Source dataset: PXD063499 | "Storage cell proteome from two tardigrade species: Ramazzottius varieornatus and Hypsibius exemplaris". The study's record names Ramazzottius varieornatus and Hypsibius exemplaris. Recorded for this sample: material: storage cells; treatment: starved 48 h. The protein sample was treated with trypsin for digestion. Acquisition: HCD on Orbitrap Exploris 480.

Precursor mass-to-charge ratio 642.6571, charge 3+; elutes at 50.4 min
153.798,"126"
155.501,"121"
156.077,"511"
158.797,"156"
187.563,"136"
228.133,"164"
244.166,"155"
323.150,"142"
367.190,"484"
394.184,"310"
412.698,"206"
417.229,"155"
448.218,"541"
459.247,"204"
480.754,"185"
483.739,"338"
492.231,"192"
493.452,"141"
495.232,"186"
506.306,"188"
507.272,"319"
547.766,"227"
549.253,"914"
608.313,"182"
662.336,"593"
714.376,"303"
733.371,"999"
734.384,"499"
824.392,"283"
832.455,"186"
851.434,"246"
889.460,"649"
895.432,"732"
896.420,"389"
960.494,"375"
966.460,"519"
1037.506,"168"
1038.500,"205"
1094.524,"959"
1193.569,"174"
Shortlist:
  AAGGHTLSEAAAGVALGHQAH (prob. 99%)
Modifications: none; Chemical formula: C81H128N28O27; Monoisotopic mass: 1924.9504 Da; Precursor error: -0.5 ppm; Matched intensity: 73%; Cleavages seen: 13 of 20; Termini: one end was not made by the enzyme; Order taken from the database: A1-H5, S8-E9, H18-A20
Ions assigned: 156.077 (y1+), 492.231 (y4+), 549.253 (y5+), 662.336 (y6+), 733.371 (y7+), 367.190 (y7++), 889.460 (y9+), 960.494 (y10+), 480.754 (y10++), 394.184 (b5+), 495.232 (b6+), 608.313 (b7+), 824.392 (b9+), 412.698 (b9++), 895.432 (b10+), 448.218 (b10++), 966.460 (b11+), 483.739 (b11++), 1037.506 (b12+), 1094.524 (b13+), 547.766 (b13++), 228.133 (int. AGV), 1038.500 (b12+ isotope)